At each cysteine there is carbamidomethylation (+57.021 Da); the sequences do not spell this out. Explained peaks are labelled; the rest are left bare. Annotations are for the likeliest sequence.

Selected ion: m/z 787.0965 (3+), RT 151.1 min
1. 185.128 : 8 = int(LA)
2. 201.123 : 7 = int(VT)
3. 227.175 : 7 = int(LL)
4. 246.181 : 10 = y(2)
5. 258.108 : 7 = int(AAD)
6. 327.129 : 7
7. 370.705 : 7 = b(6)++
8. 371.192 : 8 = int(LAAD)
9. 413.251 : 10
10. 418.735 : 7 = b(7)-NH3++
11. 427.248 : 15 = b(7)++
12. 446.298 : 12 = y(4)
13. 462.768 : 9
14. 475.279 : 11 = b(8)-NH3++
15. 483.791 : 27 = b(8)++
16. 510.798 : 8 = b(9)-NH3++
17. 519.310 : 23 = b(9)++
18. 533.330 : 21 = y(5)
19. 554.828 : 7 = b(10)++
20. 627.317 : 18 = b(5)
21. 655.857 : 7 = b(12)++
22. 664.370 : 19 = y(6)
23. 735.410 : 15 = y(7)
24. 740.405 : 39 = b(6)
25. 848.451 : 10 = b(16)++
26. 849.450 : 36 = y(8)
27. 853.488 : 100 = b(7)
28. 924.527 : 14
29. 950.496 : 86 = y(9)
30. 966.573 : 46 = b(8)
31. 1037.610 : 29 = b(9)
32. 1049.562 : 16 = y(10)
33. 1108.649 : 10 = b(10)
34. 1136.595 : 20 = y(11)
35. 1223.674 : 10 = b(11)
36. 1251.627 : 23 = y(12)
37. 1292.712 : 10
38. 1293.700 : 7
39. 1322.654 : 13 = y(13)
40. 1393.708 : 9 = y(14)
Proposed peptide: NLRQDLLLAADSVTNAMSSLVK
Certainty: 0.99
PTMs: none
Formula: C100H175N29O34S
Error: +4.2 ppm
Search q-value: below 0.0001
Residues the ladder does not order: N1-D5, S19-L20, V21-K22

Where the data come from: The biological material was derived from Nematostella vectensis. The protein sample was treated with trypsin for digestion. Spectra from Q Exactive, fragmentation method HCD.